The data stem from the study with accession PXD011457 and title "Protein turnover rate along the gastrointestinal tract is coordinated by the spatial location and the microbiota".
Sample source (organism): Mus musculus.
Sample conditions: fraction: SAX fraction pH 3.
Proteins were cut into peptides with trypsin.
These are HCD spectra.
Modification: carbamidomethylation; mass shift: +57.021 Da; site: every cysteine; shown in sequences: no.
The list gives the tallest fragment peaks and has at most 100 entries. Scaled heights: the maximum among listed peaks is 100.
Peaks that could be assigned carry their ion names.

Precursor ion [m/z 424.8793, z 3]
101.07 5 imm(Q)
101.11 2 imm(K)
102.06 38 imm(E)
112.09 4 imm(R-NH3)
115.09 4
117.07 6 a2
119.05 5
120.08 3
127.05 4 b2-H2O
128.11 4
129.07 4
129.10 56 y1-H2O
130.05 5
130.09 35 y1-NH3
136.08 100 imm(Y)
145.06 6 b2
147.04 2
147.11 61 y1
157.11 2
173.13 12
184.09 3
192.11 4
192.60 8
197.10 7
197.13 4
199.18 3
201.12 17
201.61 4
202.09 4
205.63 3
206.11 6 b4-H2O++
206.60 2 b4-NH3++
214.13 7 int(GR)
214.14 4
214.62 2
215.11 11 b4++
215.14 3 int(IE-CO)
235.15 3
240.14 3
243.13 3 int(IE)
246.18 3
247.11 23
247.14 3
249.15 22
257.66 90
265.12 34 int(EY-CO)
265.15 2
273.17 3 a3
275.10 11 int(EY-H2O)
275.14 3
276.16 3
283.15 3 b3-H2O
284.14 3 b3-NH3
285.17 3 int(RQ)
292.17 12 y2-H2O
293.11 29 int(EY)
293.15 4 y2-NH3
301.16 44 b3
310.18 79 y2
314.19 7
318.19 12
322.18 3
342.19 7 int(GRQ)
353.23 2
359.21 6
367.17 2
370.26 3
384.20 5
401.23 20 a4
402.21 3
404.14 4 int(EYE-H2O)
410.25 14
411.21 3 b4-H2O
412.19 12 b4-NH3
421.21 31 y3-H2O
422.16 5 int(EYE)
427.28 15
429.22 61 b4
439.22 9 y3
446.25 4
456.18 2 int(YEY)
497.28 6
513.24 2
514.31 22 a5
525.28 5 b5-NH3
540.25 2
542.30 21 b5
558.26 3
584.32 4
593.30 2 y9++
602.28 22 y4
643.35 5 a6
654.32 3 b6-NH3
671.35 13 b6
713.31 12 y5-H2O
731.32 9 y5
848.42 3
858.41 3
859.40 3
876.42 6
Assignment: SGRQIEYEYK
P(correct): 0.99
Modified residues: none; Monoisotopic mass: 1271.6146 Da; Bonds covered: 9 of 9; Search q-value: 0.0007; From protein: Lamin-B1 (Lmnb1, P14733); Protein's organism: Mus musculus; Neutral mass: 1271.616 Da; Order not shown by the fragments: none